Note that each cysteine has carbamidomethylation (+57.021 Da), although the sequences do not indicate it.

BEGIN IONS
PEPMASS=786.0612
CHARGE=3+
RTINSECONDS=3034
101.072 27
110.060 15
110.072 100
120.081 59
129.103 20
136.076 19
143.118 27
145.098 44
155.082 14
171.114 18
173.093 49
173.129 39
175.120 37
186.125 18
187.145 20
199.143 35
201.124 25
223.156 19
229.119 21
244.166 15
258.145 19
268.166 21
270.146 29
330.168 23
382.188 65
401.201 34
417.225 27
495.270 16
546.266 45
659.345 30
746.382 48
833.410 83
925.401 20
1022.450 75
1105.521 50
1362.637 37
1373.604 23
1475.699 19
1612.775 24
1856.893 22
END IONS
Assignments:
ion	m/z
y1 +R	175.120
y3 +QN	417.225
y4 +E	546.266
y5 +I	659.345
y6 +S	746.382
y7 +S	833.410
y10 +GSQ	1105.521
y12 +EQ	1362.637
y13 +I	1475.699
y14 +H	1612.775
y16 +PF	1856.893
b2 +AT	173.093
b4 +LD	401.201
b2-H2O	155.082
b3-H2O	268.166
a2	145.098
SI-CO internal	173.129
SI internal	201.124
LD internal	229.119
TLD internal	330.168
PFH internal	382.188
PFHI internal	495.270
Imm-Q	101.072
Imm-H	110.072
Imm-F	120.081
First choice: ATLDVPFHIEQGSQSSIEQNR (prob. 99%)
PTMs: none | Precursor error: +6.9 ppm | Matched intensity: 72% | Precursor neutral mass: 2355.162 Da | Order not fixed by the main ion series: A1-T2, L3-D4, P6-F7, E10-Q11, G12-Q14, Q19-N20

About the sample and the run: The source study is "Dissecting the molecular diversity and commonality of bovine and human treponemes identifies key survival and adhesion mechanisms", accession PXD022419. Sample details: material: cell pellet. Proteins were subjected to digestion with trypsin. The peptides were measured on Q Exactive.